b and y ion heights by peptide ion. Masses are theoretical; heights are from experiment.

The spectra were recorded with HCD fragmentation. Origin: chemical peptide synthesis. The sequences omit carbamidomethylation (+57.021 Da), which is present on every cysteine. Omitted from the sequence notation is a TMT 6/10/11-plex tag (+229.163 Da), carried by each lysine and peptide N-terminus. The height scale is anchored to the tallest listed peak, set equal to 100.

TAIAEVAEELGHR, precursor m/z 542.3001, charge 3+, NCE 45
156.5926=2 = y2²⁺
175.1190=61 = y1
185.1033=3 = y3²⁺
241.6453=3 = y4²⁺
312.1779=10 = y2
331.2179=25 = b1
369.1993=39 = y3
402.2550=94 = b2
406.2065=1 = y7²⁺
482.2834=37 = y4
515.3391=100 = b3
586.3762=93 = b4
611.3260=26 = y5
612.3226=7 = y11²⁺
715.4188=96 = b5
740.3686=22 = y6
811.4057=27 = y7
814.4872=8 = b6
885.5243=3 = b7
910.4741=4 = y8
1014.5669=1 = b8
1039.5167=1 = y9

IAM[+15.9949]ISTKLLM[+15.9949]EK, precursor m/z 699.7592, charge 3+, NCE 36
343.2543=100 = b1
376.2757=62 = y1
414.2914=62 = b2
505.3183=38 = y2
561.3268=12 = b3
610.3779=38 = b7²⁺
618.3935=25 = y6²⁺
652.3537=12 = y3
666.9199=38 = b8²⁺
674.4108=12 = b4
712.4333=12 = y8²⁺
723.4619=25 = b9²⁺
765.4378=25 = y4
768.9754=12 = y9²⁺
878.0117=12 = y11²⁺
878.5219=25 = y5

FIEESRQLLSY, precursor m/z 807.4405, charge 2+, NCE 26
182.0812=6 = y1
269.1132=19 = y2
377.2386=40 = b1
382.1973=4 = y3
490.3227=24 = b2
496.2741=18 = b6²⁺
560.3034=13 = b7²⁺
616.8455=31 = b8²⁺
619.3653=29 = b3
673.3875=100 = b9²⁺
716.9035=73 = b10²⁺
748.4079=67 = b4
779.4410=8 = y6
835.4399=9 = b5
866.4730=58 = y7
991.5410=7 = b6
995.5156=20 = y8
1124.5582=20 = y9
1232.6836=5 = b8
1237.6423=30 = y10
1345.7677=6 = b9

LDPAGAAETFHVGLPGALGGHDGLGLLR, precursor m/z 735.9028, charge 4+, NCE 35
175.1190=18 = y1
288.2030=4 = y2
343.2543=8 = b1
401.2871=2 = y3
440.7536=27 = y8²⁺
458.2812=57 = b2
469.2643=9 = y9²⁺
497.7751=21 = y10²⁺
554.3171=17 = y11²⁺
555.3340=5 = b3
571.3926=5 = y5
580.3286=13 = y18³⁺
589.8356=6 = y12²⁺
618.3464=7 = y13²⁺
626.3711=9 = b4
628.4141=66 = y6
663.0339=2 = y20³⁺
666.8727=100 = y14²⁺
670.3458=48 = b11²⁺
683.3926=28 = b5
706.0481=1 = y21³⁺
719.8801=25 = b12²⁺
723.4148=6 = y15²⁺
743.4410=53 = y7
748.3907=43 = b13²⁺
751.9255=17 = y16²⁺
754.4297=38 = b6
771.7324=4 = b22³⁺
772.4133=4 = y24³⁺
790.7395=4 = b23³⁺
801.4597=11 = y17²⁺
804.9328=43 = b14²⁺
825.4668=22 = b7
828.4433=5 = y26³⁺
847.4413=3 = b25³⁺
853.4592=2 = b15²⁺
869.9892=14 = y18²⁺
880.4999=15 = y8
881.9699=18 = b16²⁺
917.4885=20 = b17²⁺
937.5214=17 = y9
943.5234=3 = y19²⁺
954.5094=26 = b8
974.0305=4 = b18²⁺
994.5428=71 = y10
1002.5413=4 = b19²⁺
1031.0520=9 = b20²⁺
1055.5570=23 = b9
1094.0870=1 = y22²⁺
1107.6270=18 = y11
1158.1163=1 = y24²⁺
1178.6641=4 = y12
1185.6056=6 = b23²⁺
1202.6255=42 = b10
1235.6855=11 = y13
1332.7383=39 = y14
1339.6843=3 = b11
1438.7528=2 = b12
1445.8223=1 = y15
1502.8438=11 = y16
1601.9122=2 = y17

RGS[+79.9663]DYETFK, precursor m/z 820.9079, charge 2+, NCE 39
376.2757=100 = y1
386.2713=66 = b1
443.2928=16 = b2
523.3442=44 = y2
624.3918=53 = y3
725.3181=11 = b4
753.4344=14 = y4
916.4977=75 = y5
1031.5247=14 = y6

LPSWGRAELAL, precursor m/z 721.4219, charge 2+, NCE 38
132.1019=4 = y1
203.1390=8 = y2
343.2543=100 = b1
440.3070=2 = b2
463.7741=9 = b6²⁺
527.3391=7 = b3
563.8140=19 = b8²⁺
620.3560=7 = b9²⁺
655.8746=9 = b10²⁺
672.4039=1 = y6
713.4184=6 = b4
729.4254=4 = y7
770.4398=3 = b5
915.5047=3 = y8
1002.5367=4 = y9
1099.5895=78 = y10
1126.6206=1 = b8

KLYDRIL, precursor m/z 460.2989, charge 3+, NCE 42
132.1019=12 = y1
245.1860=6 = y2
294.2177=24 = b1²⁺
350.7597=35 = b2²⁺
401.2871=49 = y3
432.2914=19 = b3²⁺
489.8049=100 = b4²⁺
516.3140=8 = y4
587.4281=6 = b1
679.3774=22 = y5
792.4614=17 = y6
978.6024=6 = b4

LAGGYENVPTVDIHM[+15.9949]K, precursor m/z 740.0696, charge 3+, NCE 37
330.6887=18 = y3²⁺
343.2543=16 = b1
376.2757=35 = y1
387.2307=5 = y4²⁺
414.2914=13 = b2
444.7442=3 = y5²⁺
471.3128=8 = b3
494.2784=4 = y6²⁺
523.3112=19 = y2
528.3343=38 = b4
544.8022=1 = y7²⁺
593.3286=9 = y8²⁺
660.3701=16 = y3
691.3976=45 = b5
773.4541=7 = y4
820.4402=57 = b6
848.4488=1 = b14²⁺
888.4811=6 = y5
934.4832=100 = b7
987.5494=3 = y6
1033.5516=37 = b8
1088.5972=2 = y7
1185.6499=9 = y8
1231.6520=2 = b10
1445.7474=5 = b12

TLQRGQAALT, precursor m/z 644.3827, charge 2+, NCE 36
120.0655=5 = y1
233.1496=9 = y2
331.2179=11 = b1
393.2452=19 = b5²⁺
444.3019=10 = b2
457.2745=15 = b6²⁺
492.7930=26 = b7²⁺
528.3116=100 = b8²⁺
572.3605=15 = b3
584.8536=53 = b9²⁺
728.4617=2 = b4
844.4636=4 = y8
957.5476=14 = y9
984.5788=4 = b7
1055.6160=12 = b8

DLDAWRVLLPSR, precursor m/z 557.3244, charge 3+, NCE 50
175.1190=51 = y1
262.1510=4 = y2
345.1971=41 = b1
359.2037=28 = y3
458.2812=15 = b2
472.2878=14 = y4
493.7665=25 = b6²⁺
543.3007=6 = b7²⁺
549.3326=5 = y9²⁺
573.3082=100 = b3
585.3719=17 = y5
599.8427=4 = b8²⁺
644.3453=34 = b4
663.3881=1 = y11²⁺
684.4403=15 = y6
830.4246=8 = b5